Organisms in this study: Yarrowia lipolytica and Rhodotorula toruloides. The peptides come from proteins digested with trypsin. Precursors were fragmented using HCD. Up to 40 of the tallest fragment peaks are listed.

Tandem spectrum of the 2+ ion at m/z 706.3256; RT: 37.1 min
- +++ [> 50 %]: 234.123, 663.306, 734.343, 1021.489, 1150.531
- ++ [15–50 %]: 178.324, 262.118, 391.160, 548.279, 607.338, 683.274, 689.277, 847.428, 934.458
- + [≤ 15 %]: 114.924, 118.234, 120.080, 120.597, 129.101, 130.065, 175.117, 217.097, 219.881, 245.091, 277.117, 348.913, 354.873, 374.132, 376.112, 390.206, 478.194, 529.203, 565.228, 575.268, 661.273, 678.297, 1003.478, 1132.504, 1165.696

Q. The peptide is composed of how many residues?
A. It contains 14 residues.

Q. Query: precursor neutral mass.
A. The neutral mass is 1410.637 Da, from (m/z − 1.00728) × 2.

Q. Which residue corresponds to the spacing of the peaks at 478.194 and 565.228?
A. The interval measures 87.034 and matches serine (S), residue mass 87.032.

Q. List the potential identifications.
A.
#1 NFESSLADGTSGAR (confidence 99%)

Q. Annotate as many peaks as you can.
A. 734.343 = y8 | 1021.489 = y11 | 1150.531 = y12 | 663.306 = y7 | 234.123 = a2 | 262.118 = b2 | 934.458 = y10 | 391.160 = b3 | 548.279 = y6 | 847.428 = y9 | 120.080 = imm. F | 245.091 = b2-NH3 | 1003.478 = y11-H2O | 478.194 = b4 | 661.273 = b6-NH3 | 390.206 = y4 | 277.117 = internal-FE | 565.228 = b5 | 374.132 = b3-NH3 | 175.117 = y1

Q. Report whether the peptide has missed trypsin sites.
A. No site was missed.